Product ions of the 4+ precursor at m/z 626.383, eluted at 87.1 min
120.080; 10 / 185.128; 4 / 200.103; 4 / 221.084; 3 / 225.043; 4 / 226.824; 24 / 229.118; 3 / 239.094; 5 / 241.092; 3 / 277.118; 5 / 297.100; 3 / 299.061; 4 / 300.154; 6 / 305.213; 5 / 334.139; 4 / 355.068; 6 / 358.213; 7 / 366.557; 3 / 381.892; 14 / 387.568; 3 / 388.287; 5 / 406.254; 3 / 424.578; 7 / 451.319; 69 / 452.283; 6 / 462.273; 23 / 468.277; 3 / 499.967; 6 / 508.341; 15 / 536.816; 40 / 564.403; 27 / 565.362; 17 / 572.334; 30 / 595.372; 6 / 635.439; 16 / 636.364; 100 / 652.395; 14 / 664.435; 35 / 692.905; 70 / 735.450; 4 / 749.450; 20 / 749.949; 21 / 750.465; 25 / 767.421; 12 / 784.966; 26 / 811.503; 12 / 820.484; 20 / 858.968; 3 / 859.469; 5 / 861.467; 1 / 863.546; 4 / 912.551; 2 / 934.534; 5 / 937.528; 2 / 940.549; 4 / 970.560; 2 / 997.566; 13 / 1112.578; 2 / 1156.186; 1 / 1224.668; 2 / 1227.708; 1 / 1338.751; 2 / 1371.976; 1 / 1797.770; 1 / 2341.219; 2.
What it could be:
1. (tmtpro)-YGDK(tmtpro)AQLLAAIDALK(tmtpro), 99%
PTMs: a TMTpro tag on the N-terminus, a TMTpro tag on K4 and a TMTpro tag on K15
Bond coverage: 12 of 14
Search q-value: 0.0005
Observed mass: 2501.503 Da
Order not fixed by the main ion series: G2-K4
Fragment matches: b6(2+) = 636.36, b7(2+) = 692.91, y1 = 451.32, b4(2+) = 536.82, b5(2+) = 572.33, y2 = 564.40, b9(2+) = 784.97, y4 = 750.47, b8(2+)+i = 749.95, b10(2+) = 820.48, b8(2+) = 749.45, y3 = 635.44, int. AID = 300.15, b12(2+) = 934.53, cleaved tag = 305.21, int. LA = 185.13, y5 = 863.55, int. AQ = 200.10, int. ID = 229.12, b1 = 468.28

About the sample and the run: Peptides were produced with trypsin as the protease. The peptides were measured on Orbitrap Fusion Lumos.